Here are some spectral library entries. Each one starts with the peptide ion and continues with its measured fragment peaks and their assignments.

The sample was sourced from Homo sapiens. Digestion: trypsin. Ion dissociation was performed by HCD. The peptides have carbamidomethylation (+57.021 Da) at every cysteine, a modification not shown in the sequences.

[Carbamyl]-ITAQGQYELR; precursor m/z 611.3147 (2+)
```
86.097	50 [immonium L/I]
87.056	2
88.040	1
89.072	2
91.058	8
101.072	20 [immonium Q]
102.056	2 [immonium E]
110.072	11
112.087	2 [immonium R-NH3]
114.055	2
115.087	1
116.071	2
120.081	15
127.087	1
129.103	100 [a1]
130.087	7
136.076	7 [immonium Y]
142.123	2
145.097	19 [internal-TA-CO]
147.113	10
149.045	2
155.082	2 [internal-TA-H2O]
157.097	49 [b1]
157.110	2 [y1-H2O]
158.092	4 [y1-NH3]
167.056	7
169.134	1
173.055	2
173.092	18 [internal-TA]
175.119	38 [y1]
175.133	2
183.077	6
186.087	7 [internal-QG]
187.144	23
190.119	2
197.129	16
200.103	8 [internal-AQ]
212.139	1
214.119	5
215.139	11
223.107	2
230.151	1 [a2]
234.338	2
235.119	5
237.123	17
239.095	16
240.134	50 [b2-H2O]
241.093	2
258.146	19 [b2]
260.197	2
265.119	6 [internal-YE-CO]
268.166	2
271.176	4 [y2-NH3]
279.109	1
283.177	2
285.010	13
288.203	28 [y2]
290.145	8
293.113	5 [internal-YE]
294.147	2
297.120	6
299.062	11
300.062	8
301.060	4
301.151	6 [internal-TAQ]
311.172	17 [b3-H2O]
314.146	2 [internal-QGQ]
329.182	5 [b3]
345.978	2
355.070	35
356.070	39
357.068	14
373.080	2
374.082	2
415.162	2
416.037	2
417.246	10 [y3]
418.997	2
419.995	4
420.994	2
438.226	8 [y7-H2O++]
438.722	4
460.184	2
465.229	2
546.260	2
563.285	2 [y4-NH3]
580.310	15 [y4]
690.357	2 [y5-H2O]
708.370	7 [y5]
709.363	2
748.363	2 [y6-NH3]
765.389	67 [y6]
875.440	7 [y7-H2O]
876.425	19 [y7-NH3]
893.449	34 [y7]
895.443	4
947.451	2 [y8-NH3]
964.485	24 [y8]
1048.494	4
1065.532	18 [y9]
```
Est. probability: 99%